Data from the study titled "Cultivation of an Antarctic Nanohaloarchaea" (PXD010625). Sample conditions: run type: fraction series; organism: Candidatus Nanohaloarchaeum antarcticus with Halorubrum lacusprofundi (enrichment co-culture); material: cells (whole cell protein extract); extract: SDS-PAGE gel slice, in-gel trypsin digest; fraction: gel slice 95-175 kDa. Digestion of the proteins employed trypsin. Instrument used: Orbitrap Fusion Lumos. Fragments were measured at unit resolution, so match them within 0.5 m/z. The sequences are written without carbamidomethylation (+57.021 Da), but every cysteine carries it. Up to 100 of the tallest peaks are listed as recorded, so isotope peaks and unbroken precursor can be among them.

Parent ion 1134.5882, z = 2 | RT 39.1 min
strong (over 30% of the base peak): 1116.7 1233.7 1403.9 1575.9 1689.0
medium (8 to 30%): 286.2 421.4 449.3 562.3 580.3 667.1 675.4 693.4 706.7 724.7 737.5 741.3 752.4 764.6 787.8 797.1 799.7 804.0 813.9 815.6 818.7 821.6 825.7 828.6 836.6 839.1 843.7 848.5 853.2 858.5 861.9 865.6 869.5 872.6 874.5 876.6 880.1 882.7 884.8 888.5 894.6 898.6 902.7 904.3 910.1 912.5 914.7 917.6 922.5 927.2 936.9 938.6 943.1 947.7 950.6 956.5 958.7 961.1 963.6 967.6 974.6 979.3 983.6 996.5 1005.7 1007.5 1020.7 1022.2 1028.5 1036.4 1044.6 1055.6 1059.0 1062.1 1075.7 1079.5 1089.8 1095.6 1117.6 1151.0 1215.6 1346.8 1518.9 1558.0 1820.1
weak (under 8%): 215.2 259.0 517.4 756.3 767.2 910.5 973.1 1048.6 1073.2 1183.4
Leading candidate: TLAYMLGDGIVPSNVGTGYLAR, very strong
Molecular formula: C101H162N26O31S
Theoretical neutral mass: 2267.1620 Da
Error: -0.1 ppm
Residues the ladder does not order: T1-L2, V11-S13, G16-R22
Identified fragments: y_7 at 737.5, y_8 +V at 836.6, y_9 +N at 950.6, y_12 +VPS at 1233.7, y_13 +I at 1346.8, y_14 +G at 1403.9, y_15 +D at 1518.9, y_16 +G at 1575.9, y_17 +L at 1689.0, y_18 +M at 1820.1, y_18++ at 910.5, b_2 +TL at 215.2, b_3 +A at 286.2, b_4 +Y at 449.3, b_5 +M at 580.3, b_6 +L at 693.4, b_8 +GD at 865.6, b_9 +G at 922.5, b_6-H2O at 675.4, b_11-H2O at 1116.7, a_4 at 421.4, a_9 at 894.6, b_5-H2O or y_5-NH3 at 562.3